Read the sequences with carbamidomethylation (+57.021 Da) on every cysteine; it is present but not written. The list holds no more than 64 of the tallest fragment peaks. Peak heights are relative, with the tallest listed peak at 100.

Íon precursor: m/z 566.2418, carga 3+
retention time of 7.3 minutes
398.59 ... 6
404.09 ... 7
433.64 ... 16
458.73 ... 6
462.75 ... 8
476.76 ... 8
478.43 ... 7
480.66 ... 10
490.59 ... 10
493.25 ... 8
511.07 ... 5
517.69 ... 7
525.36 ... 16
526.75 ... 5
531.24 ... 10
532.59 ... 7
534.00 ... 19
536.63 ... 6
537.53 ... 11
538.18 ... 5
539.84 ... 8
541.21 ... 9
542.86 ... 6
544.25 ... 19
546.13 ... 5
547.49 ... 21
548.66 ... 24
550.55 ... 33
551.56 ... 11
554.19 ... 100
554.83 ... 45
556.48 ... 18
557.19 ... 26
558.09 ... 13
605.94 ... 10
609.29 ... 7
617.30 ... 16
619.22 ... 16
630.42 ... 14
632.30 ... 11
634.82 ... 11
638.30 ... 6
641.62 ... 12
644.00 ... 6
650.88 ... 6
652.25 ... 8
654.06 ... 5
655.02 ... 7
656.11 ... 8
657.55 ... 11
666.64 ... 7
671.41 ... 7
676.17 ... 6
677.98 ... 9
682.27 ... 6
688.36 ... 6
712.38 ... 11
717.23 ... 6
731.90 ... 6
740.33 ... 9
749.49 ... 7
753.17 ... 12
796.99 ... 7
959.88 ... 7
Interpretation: AEM(+15.99)QDM(+15.99)QNSGNGQVR (prob. 90%)
PTMs: oxidation on M3 and oxidation on M6 | Formula: C63H105N23O28S2 | Theoretical neutral mass: 1695.6941 Da | Precursor mass error: +5.6 ppm | Bond coverage: 6 of 14 | Source protein: Large ribosomal subunit assembly factor BipA (bipA, A0A2T5IRC9) | Position in protein: 428-442 | Neutral mass: 1695.704 Da | Residues whose order the peaks leave open: A1-D5, G10-Q13, V14-R15
Annotation:
y6 630.42
y7 717.23
y9^2+ 480.66
y10^2+ 554.19
b7^2+ 433.64
b8^2+ 490.59
b13^2+ 712.38
b9-H2O^2+ 525.36

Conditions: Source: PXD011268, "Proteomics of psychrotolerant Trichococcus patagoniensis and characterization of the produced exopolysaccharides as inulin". Taxon: Trichococcus patagoniensis. Digest: trypsin. Note that the data were acquired on LTQ Orbitrap with CID fragmentation. Fragment masses are of low resolution, good to about 0.5 m/z.